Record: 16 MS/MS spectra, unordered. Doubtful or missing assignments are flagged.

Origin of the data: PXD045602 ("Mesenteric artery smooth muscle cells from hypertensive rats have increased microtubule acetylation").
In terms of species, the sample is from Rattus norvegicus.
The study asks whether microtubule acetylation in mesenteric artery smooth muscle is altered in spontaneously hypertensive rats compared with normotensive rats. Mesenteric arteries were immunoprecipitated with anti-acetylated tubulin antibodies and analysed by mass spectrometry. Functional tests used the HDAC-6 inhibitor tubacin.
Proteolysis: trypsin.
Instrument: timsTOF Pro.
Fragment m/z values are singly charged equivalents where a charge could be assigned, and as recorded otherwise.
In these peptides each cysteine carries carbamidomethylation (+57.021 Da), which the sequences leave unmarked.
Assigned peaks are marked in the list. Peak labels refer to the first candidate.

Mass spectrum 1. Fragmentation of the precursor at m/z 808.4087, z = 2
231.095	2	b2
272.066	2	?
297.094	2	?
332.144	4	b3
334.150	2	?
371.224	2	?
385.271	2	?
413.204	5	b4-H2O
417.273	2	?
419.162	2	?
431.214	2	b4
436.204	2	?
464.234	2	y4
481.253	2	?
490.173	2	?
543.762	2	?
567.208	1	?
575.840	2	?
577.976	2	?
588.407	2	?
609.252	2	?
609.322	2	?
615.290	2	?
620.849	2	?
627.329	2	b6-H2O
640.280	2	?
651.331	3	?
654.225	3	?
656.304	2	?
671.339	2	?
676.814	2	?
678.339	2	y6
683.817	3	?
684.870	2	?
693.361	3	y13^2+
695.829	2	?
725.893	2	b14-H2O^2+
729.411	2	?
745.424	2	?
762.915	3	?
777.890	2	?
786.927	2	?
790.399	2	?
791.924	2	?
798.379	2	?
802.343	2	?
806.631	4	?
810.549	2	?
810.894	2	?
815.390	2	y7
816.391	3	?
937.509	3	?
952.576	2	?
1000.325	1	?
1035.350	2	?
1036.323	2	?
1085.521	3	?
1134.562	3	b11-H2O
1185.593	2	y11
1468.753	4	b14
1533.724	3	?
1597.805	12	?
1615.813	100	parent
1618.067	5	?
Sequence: ETTVTLGVHDVSKTE
Confidence: 85%
Intensity explained: 53%; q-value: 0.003; From protein: Mast cell protease 1 (Mcpt1, P09650); Termini: one end was not made by the enzyme

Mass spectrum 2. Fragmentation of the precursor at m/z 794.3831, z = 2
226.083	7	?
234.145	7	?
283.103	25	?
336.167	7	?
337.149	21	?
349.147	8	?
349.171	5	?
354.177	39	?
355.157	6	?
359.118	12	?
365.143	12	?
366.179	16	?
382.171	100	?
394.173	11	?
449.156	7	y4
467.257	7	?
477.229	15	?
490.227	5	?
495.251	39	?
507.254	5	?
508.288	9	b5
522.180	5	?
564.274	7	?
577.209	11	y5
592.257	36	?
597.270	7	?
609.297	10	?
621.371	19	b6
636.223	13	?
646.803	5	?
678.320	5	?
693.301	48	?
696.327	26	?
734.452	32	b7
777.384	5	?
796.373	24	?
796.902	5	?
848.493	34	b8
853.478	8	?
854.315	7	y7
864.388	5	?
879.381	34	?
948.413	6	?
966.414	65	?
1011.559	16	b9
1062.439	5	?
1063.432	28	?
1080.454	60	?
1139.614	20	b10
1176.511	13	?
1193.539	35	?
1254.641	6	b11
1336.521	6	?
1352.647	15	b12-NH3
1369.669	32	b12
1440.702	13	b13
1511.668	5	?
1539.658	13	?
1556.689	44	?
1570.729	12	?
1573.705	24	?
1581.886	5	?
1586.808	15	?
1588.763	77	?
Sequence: SAIVHLINYQDDAE
Confidence: 99%
Intensity explained: 18%; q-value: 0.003; From protein: Junction plakoglobin (Jup, Q6P0K8); Termini: one end was not made by the enzyme

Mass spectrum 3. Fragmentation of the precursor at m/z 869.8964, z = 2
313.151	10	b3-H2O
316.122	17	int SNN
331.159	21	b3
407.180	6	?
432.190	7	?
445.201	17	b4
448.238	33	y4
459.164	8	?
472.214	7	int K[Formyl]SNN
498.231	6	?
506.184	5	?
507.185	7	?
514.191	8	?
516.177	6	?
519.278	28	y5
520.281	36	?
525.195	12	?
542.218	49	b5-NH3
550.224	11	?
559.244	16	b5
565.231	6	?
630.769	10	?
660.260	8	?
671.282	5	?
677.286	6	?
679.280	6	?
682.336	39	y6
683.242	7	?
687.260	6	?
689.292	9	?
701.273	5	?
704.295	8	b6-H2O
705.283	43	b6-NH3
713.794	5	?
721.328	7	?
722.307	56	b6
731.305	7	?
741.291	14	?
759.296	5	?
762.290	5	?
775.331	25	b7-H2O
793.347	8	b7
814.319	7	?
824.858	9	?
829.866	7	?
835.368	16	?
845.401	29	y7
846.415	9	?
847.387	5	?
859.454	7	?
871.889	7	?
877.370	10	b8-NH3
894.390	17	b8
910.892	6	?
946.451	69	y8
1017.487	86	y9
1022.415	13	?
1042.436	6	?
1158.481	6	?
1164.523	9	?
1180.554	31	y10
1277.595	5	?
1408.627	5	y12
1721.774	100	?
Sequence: SK[Formyl]SNNYATYYADSVK
Confidence: 60%
Other contenders: [Formyl]-SKSNNYATYYADSVK 20%
Too few site-determining ions to place the modification firmly.
From protein: Ig-like domain-containing protein (A0ABK0M682)

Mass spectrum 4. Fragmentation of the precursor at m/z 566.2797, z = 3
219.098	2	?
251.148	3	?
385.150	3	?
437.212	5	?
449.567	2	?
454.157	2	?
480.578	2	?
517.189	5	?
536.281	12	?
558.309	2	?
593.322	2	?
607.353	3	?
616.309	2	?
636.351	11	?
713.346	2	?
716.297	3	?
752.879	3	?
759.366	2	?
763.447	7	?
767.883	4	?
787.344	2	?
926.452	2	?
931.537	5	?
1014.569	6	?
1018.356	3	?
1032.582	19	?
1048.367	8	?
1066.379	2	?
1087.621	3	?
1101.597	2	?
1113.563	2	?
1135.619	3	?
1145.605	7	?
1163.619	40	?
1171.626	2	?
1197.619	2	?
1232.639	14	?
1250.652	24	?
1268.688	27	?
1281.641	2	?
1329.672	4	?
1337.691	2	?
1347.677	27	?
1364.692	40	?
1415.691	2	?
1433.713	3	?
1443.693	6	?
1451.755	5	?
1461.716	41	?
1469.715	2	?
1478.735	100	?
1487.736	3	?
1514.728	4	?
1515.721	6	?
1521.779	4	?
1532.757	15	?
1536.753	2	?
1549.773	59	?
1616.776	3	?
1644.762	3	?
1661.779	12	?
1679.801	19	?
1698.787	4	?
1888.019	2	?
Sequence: unknown

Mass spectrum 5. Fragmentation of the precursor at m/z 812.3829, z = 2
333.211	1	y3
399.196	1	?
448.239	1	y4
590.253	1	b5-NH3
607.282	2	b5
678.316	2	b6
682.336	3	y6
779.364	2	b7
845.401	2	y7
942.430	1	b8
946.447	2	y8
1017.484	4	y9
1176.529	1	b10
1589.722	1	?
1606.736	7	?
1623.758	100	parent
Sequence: KSNNYATYYADSVK
Confidence: 90%
Intensity explained: 93%; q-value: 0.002; From protein: Ig-like domain-containing protein (A0ABK0M682); Termini: one end was not made by the enzyme

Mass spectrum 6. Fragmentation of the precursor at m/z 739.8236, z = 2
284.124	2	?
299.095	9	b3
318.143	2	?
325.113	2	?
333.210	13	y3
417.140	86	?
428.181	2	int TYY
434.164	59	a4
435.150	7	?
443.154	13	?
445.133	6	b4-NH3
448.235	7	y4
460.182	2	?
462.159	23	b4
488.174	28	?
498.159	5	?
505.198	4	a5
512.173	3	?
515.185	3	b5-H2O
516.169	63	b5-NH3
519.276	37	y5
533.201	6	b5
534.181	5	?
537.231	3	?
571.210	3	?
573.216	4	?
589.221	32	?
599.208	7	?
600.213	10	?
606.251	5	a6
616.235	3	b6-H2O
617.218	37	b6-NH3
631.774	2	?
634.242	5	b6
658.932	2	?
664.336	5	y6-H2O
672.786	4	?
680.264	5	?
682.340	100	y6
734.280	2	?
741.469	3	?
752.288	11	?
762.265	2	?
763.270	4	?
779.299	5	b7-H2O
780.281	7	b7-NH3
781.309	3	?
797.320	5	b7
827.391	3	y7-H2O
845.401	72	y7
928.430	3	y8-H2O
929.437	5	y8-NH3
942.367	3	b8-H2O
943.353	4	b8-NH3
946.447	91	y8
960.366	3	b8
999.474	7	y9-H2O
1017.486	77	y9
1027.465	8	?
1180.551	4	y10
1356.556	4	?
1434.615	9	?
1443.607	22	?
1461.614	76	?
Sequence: SN[Ammonia-loss]NYATYYADSVK
Confidence: 35%
Other contenders: SNN[Ammonia-loss]YATYYADSVK 35%
Too few site-determining ions to place the modification firmly.

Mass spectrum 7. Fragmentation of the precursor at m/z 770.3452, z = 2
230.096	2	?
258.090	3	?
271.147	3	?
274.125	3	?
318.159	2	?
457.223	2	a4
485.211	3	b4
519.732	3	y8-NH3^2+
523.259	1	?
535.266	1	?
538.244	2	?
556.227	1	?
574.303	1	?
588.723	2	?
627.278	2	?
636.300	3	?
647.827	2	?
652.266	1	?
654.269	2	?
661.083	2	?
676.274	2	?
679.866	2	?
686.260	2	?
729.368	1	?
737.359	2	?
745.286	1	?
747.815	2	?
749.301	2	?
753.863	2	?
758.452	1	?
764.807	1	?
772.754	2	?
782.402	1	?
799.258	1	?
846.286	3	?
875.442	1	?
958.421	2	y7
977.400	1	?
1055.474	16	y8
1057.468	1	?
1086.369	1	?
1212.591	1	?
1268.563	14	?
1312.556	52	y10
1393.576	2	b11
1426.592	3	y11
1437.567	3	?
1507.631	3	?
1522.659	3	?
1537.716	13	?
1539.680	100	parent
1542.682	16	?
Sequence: INPCPPCKECHK
Confidence: 75%

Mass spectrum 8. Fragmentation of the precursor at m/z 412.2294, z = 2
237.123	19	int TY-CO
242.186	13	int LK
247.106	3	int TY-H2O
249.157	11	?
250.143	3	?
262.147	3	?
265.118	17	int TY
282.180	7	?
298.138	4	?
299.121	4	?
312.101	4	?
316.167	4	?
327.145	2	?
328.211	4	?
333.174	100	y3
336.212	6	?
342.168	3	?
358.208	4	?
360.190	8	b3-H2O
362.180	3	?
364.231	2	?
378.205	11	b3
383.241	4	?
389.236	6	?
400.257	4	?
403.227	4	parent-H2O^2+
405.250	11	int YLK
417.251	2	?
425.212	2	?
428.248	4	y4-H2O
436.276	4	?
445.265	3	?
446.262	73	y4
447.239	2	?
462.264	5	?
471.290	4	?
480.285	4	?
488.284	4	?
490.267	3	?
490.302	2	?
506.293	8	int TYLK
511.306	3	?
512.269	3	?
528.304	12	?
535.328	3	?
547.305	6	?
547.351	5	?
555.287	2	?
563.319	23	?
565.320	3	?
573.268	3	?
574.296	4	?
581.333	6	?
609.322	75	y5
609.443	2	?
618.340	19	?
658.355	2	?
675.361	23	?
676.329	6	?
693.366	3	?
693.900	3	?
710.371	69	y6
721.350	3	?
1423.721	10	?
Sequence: ITYLKGE
Confidence: 95%
Intensity explained: 62%; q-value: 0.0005; From protein: Glutamyl endopeptidase (sspA, P0C1U8); Termini: one end was not made by the enzyme

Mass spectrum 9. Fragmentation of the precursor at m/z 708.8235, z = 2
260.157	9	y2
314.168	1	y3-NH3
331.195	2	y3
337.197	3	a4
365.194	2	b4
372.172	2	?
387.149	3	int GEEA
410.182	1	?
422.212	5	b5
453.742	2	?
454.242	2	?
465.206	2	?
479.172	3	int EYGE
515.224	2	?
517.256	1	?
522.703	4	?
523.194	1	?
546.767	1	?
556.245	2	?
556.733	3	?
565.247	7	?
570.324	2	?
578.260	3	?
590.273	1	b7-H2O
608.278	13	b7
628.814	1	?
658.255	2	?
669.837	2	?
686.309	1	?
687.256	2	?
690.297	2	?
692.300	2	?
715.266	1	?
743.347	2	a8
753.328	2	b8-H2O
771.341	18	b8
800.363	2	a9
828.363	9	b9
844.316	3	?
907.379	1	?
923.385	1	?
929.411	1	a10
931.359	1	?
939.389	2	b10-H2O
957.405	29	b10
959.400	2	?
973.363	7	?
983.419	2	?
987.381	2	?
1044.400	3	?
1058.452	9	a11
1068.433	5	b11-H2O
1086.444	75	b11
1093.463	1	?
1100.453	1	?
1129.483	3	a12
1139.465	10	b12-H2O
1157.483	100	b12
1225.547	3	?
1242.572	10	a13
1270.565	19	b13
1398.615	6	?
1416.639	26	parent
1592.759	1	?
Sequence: IGGHGGEYGEEALQ
Confidence: 99%
Intensity explained: 81%; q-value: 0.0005; Termini: one end was not made by the enzyme

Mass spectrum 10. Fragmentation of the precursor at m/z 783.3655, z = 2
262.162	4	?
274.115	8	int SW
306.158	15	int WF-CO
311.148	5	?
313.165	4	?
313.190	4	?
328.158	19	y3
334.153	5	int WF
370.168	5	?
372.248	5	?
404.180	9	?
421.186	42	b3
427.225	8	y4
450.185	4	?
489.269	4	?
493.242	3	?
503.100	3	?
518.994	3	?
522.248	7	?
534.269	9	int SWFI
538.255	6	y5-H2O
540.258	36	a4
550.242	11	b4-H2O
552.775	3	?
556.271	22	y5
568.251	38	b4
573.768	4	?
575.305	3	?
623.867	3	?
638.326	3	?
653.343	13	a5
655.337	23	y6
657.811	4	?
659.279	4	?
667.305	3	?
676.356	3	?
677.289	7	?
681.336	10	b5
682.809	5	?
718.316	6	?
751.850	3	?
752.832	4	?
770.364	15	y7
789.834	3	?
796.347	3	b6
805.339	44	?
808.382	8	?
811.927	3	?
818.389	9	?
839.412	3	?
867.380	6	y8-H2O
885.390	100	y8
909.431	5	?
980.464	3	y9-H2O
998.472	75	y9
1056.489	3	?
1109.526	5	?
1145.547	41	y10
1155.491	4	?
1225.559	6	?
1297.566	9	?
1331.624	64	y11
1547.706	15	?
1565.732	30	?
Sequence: FSWFIDDVEVHTA
Confidence: 99%
Intensity explained: 68%; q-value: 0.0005; Termini: one end was not made by the enzyme

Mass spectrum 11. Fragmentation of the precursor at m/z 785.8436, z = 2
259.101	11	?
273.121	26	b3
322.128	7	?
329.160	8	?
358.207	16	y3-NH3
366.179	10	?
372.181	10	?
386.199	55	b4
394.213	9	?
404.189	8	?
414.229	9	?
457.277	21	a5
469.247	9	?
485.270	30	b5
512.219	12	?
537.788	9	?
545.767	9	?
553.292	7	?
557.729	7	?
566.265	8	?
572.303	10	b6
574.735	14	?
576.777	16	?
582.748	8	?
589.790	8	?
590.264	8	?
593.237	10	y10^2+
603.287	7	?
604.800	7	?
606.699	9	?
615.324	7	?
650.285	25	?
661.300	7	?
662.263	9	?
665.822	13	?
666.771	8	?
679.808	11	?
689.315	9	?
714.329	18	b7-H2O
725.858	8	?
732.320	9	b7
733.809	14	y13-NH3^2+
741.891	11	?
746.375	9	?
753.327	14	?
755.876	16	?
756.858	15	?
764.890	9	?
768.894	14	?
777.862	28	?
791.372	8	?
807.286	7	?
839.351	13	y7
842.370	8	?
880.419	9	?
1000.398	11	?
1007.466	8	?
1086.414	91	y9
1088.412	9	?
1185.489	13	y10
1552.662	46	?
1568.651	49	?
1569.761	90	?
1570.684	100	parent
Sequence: SGQLVSCSM[Oxidation]DDTVR
Confidence: 60%

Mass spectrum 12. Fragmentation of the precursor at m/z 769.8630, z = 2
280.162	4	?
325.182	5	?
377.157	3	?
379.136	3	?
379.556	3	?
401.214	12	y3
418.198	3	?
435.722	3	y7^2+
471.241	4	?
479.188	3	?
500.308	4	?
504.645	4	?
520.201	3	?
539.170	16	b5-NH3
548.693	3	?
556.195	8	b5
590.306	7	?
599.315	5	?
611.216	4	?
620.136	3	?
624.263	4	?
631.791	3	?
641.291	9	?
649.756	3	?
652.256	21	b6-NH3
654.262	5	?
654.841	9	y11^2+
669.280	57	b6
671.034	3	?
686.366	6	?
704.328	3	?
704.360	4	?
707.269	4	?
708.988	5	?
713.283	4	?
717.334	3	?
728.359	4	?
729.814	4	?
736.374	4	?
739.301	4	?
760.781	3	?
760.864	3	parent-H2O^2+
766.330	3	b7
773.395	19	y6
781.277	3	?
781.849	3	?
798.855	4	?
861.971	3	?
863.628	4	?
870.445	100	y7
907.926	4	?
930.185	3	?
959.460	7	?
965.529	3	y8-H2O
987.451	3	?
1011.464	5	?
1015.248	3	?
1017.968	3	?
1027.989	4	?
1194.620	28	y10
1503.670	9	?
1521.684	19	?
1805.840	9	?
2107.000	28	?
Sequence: DDNPNLPPFQRPE
Confidence: 99%
Intensity explained: 53%; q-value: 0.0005; From protein: Albumin (Alb, P02770); Termini: one end was not made by the enzyme

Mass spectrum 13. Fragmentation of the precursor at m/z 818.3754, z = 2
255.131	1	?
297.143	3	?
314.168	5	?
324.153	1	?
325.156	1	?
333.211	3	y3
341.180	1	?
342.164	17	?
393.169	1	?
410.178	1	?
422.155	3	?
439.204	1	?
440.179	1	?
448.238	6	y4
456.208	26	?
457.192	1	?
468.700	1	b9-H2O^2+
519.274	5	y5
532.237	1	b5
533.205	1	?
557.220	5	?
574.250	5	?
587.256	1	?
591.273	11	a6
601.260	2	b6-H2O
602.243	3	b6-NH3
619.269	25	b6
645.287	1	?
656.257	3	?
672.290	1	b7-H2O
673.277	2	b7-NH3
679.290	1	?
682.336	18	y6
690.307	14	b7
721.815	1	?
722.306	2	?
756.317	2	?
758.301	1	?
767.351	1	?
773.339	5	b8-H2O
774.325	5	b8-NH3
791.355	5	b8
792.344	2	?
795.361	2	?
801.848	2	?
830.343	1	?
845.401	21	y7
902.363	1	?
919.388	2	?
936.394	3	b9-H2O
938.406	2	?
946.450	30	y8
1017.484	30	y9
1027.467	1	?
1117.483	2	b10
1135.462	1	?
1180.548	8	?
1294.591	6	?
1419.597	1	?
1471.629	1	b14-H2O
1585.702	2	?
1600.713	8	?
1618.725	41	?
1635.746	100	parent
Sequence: SKSDNSATYYADSVK
Confidence: 75%

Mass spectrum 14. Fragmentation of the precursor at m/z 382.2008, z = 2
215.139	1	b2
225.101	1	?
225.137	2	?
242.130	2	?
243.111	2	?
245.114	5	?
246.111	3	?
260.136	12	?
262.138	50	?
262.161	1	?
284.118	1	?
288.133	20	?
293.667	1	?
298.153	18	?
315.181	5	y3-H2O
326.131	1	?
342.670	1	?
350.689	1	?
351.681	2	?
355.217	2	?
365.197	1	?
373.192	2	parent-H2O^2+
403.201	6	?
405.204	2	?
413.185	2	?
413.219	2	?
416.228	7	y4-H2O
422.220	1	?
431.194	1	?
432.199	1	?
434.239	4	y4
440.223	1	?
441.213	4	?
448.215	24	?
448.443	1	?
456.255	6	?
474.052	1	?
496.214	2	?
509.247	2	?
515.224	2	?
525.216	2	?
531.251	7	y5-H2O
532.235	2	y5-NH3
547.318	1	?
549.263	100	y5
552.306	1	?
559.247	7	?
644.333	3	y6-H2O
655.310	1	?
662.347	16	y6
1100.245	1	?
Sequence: TLDTTGR
Confidence: 40%
Other contenders: ITTN[Deamidated]TGR 10%
More than one peptide fits the precursor and some of the fragments.

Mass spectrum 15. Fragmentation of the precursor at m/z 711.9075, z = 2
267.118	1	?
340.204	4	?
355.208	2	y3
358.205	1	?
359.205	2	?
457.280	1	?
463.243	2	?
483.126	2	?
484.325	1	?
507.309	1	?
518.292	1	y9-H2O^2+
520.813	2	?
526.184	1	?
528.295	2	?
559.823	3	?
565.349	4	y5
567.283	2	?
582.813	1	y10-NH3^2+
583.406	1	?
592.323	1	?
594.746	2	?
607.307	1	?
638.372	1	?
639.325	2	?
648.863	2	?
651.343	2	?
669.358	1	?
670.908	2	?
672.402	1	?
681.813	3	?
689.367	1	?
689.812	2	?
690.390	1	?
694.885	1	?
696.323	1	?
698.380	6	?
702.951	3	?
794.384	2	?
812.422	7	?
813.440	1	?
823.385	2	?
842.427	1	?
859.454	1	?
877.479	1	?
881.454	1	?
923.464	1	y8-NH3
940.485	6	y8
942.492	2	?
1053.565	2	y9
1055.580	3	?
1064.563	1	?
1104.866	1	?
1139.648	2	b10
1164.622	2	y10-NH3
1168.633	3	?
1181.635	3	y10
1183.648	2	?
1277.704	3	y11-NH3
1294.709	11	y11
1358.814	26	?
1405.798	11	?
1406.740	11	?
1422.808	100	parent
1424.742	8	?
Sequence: KLQLVEM[Oxidation]PLAHK
Confidence: 85%
Intensity explained: 49%; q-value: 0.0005; From protein: Serpin H1 (Serpinh1, P29457); Termini: one end was not made by the enzyme

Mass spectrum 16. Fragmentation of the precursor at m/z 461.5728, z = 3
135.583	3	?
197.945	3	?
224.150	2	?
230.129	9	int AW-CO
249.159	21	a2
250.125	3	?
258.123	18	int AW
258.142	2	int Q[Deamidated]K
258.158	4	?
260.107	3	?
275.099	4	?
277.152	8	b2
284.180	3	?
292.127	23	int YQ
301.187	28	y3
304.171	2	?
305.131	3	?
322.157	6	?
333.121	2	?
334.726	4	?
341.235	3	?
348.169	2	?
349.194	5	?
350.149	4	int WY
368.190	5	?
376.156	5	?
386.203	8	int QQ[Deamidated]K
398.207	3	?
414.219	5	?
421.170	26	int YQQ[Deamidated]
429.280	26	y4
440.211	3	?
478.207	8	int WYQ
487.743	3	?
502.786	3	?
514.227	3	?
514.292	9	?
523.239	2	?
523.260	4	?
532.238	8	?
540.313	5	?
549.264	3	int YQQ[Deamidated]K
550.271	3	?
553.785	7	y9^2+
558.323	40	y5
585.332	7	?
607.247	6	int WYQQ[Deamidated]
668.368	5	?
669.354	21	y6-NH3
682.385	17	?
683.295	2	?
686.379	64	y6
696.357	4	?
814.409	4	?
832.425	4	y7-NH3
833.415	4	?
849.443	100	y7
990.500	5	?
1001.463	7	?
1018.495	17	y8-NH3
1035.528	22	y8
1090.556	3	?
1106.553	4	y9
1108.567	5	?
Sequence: YIAWYQQ[Deamidated]KPGK
Confidence: 75%
Other contenders: YLAWYQQ[Deamidated]KPGK 20%
The I/L forms fit the peaks equally well.